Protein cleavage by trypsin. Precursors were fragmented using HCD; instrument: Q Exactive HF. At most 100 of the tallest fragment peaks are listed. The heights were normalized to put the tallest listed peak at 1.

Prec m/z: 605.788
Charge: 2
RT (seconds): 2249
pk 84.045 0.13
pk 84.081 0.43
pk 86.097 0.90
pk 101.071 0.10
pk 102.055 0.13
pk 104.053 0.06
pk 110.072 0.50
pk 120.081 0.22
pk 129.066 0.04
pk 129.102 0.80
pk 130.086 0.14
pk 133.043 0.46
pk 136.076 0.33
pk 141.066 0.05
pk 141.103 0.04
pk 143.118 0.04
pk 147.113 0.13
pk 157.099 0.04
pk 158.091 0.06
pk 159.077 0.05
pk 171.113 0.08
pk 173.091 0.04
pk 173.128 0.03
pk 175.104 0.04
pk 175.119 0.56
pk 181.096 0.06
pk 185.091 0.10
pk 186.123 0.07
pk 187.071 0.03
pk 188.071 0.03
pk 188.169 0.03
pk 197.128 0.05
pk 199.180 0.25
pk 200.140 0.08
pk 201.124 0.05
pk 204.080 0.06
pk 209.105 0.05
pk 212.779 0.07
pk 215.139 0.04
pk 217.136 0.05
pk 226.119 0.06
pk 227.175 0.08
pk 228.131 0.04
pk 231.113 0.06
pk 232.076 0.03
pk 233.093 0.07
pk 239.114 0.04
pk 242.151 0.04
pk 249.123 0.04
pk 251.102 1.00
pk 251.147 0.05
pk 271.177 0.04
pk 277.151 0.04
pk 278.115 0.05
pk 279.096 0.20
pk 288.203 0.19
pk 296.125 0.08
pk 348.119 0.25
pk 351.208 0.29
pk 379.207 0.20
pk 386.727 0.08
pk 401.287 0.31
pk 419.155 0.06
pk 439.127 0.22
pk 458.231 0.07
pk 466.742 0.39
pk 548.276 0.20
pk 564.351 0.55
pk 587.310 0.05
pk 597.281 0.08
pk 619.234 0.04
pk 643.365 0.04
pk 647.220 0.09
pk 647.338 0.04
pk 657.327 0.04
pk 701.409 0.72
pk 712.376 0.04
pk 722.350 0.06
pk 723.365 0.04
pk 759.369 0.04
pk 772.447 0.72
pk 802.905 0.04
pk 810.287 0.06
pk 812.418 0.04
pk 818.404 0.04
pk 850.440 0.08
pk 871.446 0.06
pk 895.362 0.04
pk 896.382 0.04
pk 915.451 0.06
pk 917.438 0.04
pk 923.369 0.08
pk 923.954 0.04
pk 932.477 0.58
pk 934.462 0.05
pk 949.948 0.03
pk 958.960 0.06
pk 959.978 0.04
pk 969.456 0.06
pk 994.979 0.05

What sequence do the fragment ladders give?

The precursor at m/z 605.788 with charge 2+ has a neutral mass of 1209.561 Da.

y ladder as read from the C-terminus, with water plus a proton (19.018) as the base:
y1 175.119: +156.101 = R
y2 288.203: +113.084 = L/I
y3 401.287: +113.084 = L/I
y4 564.351: +163.064 = Y
y5 701.409: +137.058 = H
y6 772.447: +71.038 = A
y7 932.477: +160.030 = C(+57.02)
Beyond the last y ion, up to the whole peptide (MH+): 278.09 = tentatively D + Y, or F + M, or M + M(+15.99), order unknown

b series, N-terminal residue first, counted from a proton (1.007):
b2 279.096: +278.089 = tentatively D + Y, or M + M(+15.99), order unknown
b3 439.127: +160.031 = C(+57.02)
b5 647.220: +208.093 = tentatively A + H, order unknown
b6 810.287: +163.067 = Y
b7 923.369: +113.082 = L/I
Remainder from the last b ion to MH+ minus water: 269.19 = tentatively L/I + R, order unknown

Reading, N- to C-terminus: {278.089}C(cam)AHYLLR (unresolved stretches are given as masses). Each L may be isoleucine.

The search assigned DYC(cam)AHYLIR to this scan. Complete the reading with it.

278.089 Da is DY, whose residues add up to 278.090.
Whole peptide: calculated 1209.560 Da, measured 1209.561.

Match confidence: 99%
Ion assignments: 86.097 is immonium L/I | 110.072 is immonium H | 133.043 is immonium C(cam) | 136.076 is immonium Y | 158.091 is y(1)-NH3 | 175.119 is y(1) | 199.180 is int(LI-CO) | 204.080 is int(C(cam)A-CO) | 209.105 is int(AH) | 227.175 is int(LI) | 232.076 is int(C(cam)A) | 251.102 is a(2) | 271.177 is y(2)-NH3 | 279.096 is b(2) | 288.203 is y(2) | 351.208 is y(5)^2 | 386.727 is y(6)^2 | 401.287 is y(3) | 439.127 is b(3) | 458.231 is y(7)-NH3^2 | 466.742 is y(7)^2 | 548.276 is y(8)^2 | 564.351 is y(4) | 647.220 is b(5) | 701.409 is y(5) | 772.447 is y(6) | 810.287 is b(6) | 915.451 is y(7)-NH3 | 923.369 is b(7) | 932.477 is y(7)